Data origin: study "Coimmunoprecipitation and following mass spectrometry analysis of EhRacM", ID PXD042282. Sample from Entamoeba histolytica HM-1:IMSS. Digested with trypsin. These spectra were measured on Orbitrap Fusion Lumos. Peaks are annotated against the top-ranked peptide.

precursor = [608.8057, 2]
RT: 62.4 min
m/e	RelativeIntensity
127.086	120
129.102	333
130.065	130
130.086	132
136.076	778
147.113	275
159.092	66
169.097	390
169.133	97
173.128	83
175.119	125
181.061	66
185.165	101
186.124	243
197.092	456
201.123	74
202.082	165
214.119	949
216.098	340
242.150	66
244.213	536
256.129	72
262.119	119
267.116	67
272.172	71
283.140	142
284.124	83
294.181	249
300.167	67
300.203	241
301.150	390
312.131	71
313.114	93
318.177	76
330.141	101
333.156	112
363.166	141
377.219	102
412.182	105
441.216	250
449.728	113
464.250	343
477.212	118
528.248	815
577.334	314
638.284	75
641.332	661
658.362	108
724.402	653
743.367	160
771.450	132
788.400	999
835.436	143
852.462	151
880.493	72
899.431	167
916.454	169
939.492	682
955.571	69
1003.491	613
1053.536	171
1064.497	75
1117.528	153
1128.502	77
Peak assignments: 129.102: y1-H2O; 130.086: y1-NH3; 147.113: y1; 173.128: int(LS-CO); 186.124: a2; 197.092: b2-NH3; 201.123: int(LS); 202.082: int(NS); 214.119: b2; 216.098: int(SQ); 283.140: b3-H2O; 284.124: b3-NH3; 294.181: y2; 301.150: b3; 312.131: int(NSQ-H2O); 330.141: int(NSQ); 363.166: int(SQF); 377.219: y3-CH4SO; 412.182: b4-NH3; 441.216: y3; 449.728: y7-H2O++; 464.250: y4-CH4SO; 477.212: int(NSQF); 528.248: y4; 577.334: y5-CH4SO; 641.332: y5; 724.402: y6-CH4SO; 788.400: y6; 852.462: y7-CH4SO; 899.431: y7-NH3; 916.454: y7; 939.492: y8-CH4SO; 1003.491: y8; 1053.536: y9-CH4SO; 1117.528: y9
Candidate peptides:
1) VNSQFLSM[Oxidation]FK	firm, 99%
Chemical formula: C55H85N13O16S
Precursor error: +0.9 ppm
Source protein: Tubulin beta chain (EHI_049920, C4LUJ0)
Observed mass: 1215.597 Da
Stretches of unproven order: none